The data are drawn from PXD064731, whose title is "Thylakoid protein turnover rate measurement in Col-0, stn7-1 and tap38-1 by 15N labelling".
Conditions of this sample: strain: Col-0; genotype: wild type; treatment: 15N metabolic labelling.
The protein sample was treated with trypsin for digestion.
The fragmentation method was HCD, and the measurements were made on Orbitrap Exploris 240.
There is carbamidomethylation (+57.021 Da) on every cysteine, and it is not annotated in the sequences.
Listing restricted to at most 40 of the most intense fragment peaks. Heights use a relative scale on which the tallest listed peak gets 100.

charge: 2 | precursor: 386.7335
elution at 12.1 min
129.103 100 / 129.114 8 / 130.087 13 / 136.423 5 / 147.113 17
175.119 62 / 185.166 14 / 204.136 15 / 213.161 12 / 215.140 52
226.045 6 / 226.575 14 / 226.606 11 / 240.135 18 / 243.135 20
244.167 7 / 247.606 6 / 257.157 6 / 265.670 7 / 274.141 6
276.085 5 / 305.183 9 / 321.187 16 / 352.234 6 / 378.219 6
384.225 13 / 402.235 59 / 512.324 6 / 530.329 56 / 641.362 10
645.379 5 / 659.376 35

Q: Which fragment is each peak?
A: 129.103: y1-H2O, 402.235: y4, 530.329: y5, 215.140: a2, 659.376: y6, 243.135: b2, 147.113: y1, 321.187: y6-H2O++, 204.136: y2, 130.087: y1-NH3, 384.225: y4-H2O, 641.362: y6-H2O, 305.183: y3, 265.670: y5++, 378.219: parent-NH3++, 257.157: y5-NH3++, 512.324: y5-H2O

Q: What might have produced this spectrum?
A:
1. LEKPTGK	99%